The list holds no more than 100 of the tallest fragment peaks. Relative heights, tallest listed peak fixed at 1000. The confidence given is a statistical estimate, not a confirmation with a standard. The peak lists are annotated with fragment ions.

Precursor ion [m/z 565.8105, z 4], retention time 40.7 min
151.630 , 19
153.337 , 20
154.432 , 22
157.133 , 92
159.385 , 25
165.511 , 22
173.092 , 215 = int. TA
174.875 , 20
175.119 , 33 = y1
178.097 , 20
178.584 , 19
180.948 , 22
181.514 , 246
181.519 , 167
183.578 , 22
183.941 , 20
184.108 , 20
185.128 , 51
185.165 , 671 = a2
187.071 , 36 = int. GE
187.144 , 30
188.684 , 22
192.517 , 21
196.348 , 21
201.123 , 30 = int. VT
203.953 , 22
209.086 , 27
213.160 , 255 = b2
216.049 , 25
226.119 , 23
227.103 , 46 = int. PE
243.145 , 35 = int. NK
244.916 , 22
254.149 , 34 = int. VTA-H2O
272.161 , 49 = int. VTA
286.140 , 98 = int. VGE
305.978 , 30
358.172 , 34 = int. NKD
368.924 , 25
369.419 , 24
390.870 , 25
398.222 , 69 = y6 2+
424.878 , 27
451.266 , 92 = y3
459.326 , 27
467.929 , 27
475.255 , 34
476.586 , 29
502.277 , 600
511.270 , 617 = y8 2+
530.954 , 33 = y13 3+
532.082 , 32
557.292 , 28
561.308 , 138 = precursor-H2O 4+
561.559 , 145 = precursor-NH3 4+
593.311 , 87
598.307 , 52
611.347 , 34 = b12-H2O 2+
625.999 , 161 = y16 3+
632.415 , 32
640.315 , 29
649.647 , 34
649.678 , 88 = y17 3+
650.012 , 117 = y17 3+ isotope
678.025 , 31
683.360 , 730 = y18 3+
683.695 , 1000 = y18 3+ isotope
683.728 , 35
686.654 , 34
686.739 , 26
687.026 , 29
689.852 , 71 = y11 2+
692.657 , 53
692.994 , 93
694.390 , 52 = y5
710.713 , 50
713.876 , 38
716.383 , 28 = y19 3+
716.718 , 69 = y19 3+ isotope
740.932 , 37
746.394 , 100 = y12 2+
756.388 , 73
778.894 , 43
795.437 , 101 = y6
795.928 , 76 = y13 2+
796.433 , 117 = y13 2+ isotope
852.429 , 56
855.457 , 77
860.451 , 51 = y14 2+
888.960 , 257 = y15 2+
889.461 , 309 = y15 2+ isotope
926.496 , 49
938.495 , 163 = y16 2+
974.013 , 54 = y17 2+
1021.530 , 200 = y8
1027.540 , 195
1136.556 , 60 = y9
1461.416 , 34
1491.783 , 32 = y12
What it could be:
1. LVTAVGEVINKDPETKDYLR, 99%
Elemental formula: C100H166N26O33
Calculated mass: 2259.2111 Da
Matched intensity: 68%
Backbone bonds with an ion: 15 of 19
Source protein: Alpha-1,4 glucan phosphorylase (PHOA, Q2VA40)
Residues: 662-681
Organism: Chlamydomonas reinhardtii
Measured neutral mass: 2259.213 Da
Stretches of unproven order: N10-K11, P13-E14, K16-D17, Y18-L19

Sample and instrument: Biological source: Chlamydomonas reinhardtii. The sample: strain: CC-4422 (dhc1b-3, mt+); genotype: dhc1b-3 temperature-sensitive dynein-2 heavy chain mutant; material: cilia; treatment: 34 °C for 10 hours, in situ DSSO cross-linking; medium: Tris-acetate-phosphate (TAP); extract: DSSO cross-linked peptides, size exclusion chromatography fraction; fraction: SEC C4. The enzyme used for digestion was trypsin. The measurements were made on Orbitrap Eclipse.